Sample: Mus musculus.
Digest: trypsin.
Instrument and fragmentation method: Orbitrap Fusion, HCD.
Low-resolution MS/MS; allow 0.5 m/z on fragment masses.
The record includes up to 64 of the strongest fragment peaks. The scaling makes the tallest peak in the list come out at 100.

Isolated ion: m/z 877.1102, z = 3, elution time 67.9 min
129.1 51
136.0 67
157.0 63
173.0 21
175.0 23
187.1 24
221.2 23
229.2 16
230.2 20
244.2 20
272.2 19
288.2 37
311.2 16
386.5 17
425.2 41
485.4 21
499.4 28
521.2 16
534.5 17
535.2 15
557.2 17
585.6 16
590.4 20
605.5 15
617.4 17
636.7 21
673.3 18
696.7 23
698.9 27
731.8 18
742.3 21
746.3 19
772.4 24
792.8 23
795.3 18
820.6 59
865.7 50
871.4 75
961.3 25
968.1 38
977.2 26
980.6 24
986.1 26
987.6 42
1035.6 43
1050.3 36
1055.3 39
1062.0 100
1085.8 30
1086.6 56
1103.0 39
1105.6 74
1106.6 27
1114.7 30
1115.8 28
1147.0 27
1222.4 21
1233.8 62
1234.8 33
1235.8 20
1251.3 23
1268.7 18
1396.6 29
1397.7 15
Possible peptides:
  TRDGGSVVGASVFYKDIAGLDTEGSK - near certain
Elemental formula: C113H181N31O41 | Explained intensity: 41% | Bond coverage: 9 of 25 | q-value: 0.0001 | From protein: C-Jun-amino-terminal kinase-interacting protein 4 (Spag9, Q58A65) | Location: 700-725 | Measured neutral mass: 2628.309 Da | Order not fixed by the main ion series: T1-D3, S6-V7, V8-A10, F13-K15, I17-D21, T22-K26
Peak annotations:
129.1 51 y1-H2O
136.0 67 immonium Y
157.0 63 ?
173.0 21 ?
175.0 23 ?
187.1 24 b3^2
221.2 23 ?
229.2 16 ?
230.2 20 a2
244.2 20 b5^2
272.2 19 ?
288.2 37 ?
311.2 16 ?
386.5 17 ?
425.2 41 ?
485.4 21 ?
499.4 28 ?
521.2 16 y5
534.5 17 ?
535.2 15 ?
557.2 17 ?
585.6 16 ?
590.4 20 ?
605.5 15 ?
617.4 17 b13^2 or y12^2
636.7 21 ?
673.3 18 b7
696.7 23 ?
698.9 27 y13^2 or b14^2
731.8 18 ?
742.3 21 ?
746.3 19 ?
772.4 24 b8 or y14^2
792.8 23 ?
795.3 18 ?
820.6 59 b16^2
865.7 50 y16^2
871.4 75 prec-H2O^3
961.3 25 ?
968.1 38 ?
977.2 26 ?
980.6 24 ?
986.1 26 ?
987.6 42 b11
1035.6 43 ?
1050.3 36 ?
1055.3 39 b21^2
1062.0 100 ?
1085.8 30 ?
1086.6 56 b12
1103.0 39 ?
1105.6 74 y11
1106.6 27 y11 iso1
1114.7 30 ?
1115.8 28 ?
1147.0 27 ?
1222.4 21 ?
1233.8 62 y12 or b13
1234.8 33 ?
1235.8 20 ?
1251.3 23 ?
1268.7 18 ?
1396.6 29 b14 or y13
1397.7 15 ?